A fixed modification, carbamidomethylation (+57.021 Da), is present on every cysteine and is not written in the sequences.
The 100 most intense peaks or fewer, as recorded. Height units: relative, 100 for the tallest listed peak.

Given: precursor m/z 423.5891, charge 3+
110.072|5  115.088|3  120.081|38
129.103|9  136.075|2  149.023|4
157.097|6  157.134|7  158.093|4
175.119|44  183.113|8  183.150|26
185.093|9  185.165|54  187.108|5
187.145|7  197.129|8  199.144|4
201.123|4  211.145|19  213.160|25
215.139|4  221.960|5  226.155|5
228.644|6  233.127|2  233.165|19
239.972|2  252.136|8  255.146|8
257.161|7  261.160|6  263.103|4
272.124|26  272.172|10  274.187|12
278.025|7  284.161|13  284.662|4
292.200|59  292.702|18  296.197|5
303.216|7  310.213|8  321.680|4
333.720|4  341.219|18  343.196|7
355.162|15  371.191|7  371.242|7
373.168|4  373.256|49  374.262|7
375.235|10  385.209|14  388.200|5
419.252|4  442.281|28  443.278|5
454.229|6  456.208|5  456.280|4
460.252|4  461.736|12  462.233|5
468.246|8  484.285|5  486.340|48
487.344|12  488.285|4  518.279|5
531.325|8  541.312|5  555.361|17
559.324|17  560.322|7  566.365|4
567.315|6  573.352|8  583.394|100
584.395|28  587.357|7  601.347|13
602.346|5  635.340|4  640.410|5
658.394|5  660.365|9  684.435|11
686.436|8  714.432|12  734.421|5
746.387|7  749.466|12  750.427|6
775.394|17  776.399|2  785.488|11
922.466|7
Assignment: IVGDVTTPLVVR
Conf.: almost certain
Modified residues: none | Monoisotopic mass: 1267.7500 Da | Explained intensity: 53% | Bond coverage: 9 of 11 | Protein match: Succinate--CoA ligase [ADP-forming] subunit beta (sucC, Q0RRK0) | Location: 352-363 | Species: Frankia alni | Order taken from the database: I1-V2, G3-D4
Matched peaks:
175.119,y1
274.187,y2
373.256,y3
486.340,y4
583.394,y5
292.200,y5++
684.435,y6
785.488,y7
213.160,b2
385.209,b4
158.093,y1-NH3
257.161,y2-NH3
566.365,y5-NH3
333.720,y6-H2O++
567.315,b6-H2O
185.165,a2
129.103,internal-VG-CO
157.097,internal-VG
183.113,internal-VT-H2O
183.150,internal-PL-CO
199.144,internal-VV
201.123,internal-VT
211.145,internal-PL
272.124,internal-VGD
310.213,internal-PLV
371.191,internal-VGDV
292.702,y5++ M+1
374.262,y3 M+1
487.344,y4 M+1
584.395,y5 M+1
Apparently also in the isolation window: VRPTFLLAVPR (3+, m/z 423.60): y2 272.172, y3 371.242, y5 555.361, b5 601.347, b6 714.432

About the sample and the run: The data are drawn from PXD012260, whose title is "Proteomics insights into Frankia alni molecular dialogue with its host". Source organism: Frankia alni ACN14a. Conditions of this sample: strain: ACN14a. The enzyme used for digestion was trypsin. Instrument for these spectra: Q Exactive.